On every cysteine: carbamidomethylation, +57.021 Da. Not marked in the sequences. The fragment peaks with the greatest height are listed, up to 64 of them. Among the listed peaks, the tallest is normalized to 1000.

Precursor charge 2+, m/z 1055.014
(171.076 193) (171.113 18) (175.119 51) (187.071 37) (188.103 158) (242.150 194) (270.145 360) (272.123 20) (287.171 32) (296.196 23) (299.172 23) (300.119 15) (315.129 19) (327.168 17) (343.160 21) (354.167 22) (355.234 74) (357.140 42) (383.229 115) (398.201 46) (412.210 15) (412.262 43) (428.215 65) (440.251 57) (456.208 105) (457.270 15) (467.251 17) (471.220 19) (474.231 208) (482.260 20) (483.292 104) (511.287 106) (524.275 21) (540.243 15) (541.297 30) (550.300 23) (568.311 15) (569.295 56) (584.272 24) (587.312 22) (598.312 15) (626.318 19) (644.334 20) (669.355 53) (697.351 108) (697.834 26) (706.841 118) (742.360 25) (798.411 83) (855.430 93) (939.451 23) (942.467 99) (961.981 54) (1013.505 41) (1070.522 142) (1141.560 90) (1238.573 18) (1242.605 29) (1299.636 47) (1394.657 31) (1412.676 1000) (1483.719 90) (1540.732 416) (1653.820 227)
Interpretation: GEP(ox)GVLGAP(ox)GTAGASGPGGLP(ox)GER
Estimated probability: 75%
Peaks accounted for:
y1: 175.119
y4: 474.231
y5: 587.312
y6: 644.334
y8: 798.411
y9: 855.430
y10: 942.467
y11: 1013.505
y12: 1070.522
y13: 1141.560
y14: 1242.605
y15: 1299.636
y16: 1412.676
y16++: 706.841
y17: 1483.719
y17++: 742.360
y18: 1540.732
y19: 1653.820
y22++: 961.981
b2: 187.071
b3: 300.119
b4: 357.140
b5: 456.208
b6: 569.295
b7: 626.318
b8: 697.351
y16-H2O: 1394.657
y16-H2O++: 697.834
a3: 272.123
a5: 428.215
a6: 541.297
a8: 669.355
int P(ox)G: 171.076
int LG: 171.113
int LGA: 242.150
int P(ox)GV: 270.145
int AP(ox)GT: 343.160
int P(ox)GVL: 383.229
int P(ox)GVLG: 440.251
int P(ox)GTAGA: 471.220
int P(ox)GVLGA: 511.287

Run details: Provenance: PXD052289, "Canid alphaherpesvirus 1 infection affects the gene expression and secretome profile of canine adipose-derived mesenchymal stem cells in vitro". Sample: Canis lupus familiaris. The study asks how infection with canid alphaherpesvirus 1 changes canine adipose-derived mesenchymal stem cells. Cells from six donor dogs were left uninfected or infected, and the proteins they secreted into serum-free medium over 48 hours were profiled by label-free LC-MS/MS. Experimental condition: material: secretome (conditioned medium) of adipose-derived mesenchymal stem cells; medium: DMEM low glucose. Digestion: trypsin. Instrument: Q Exactive Plus.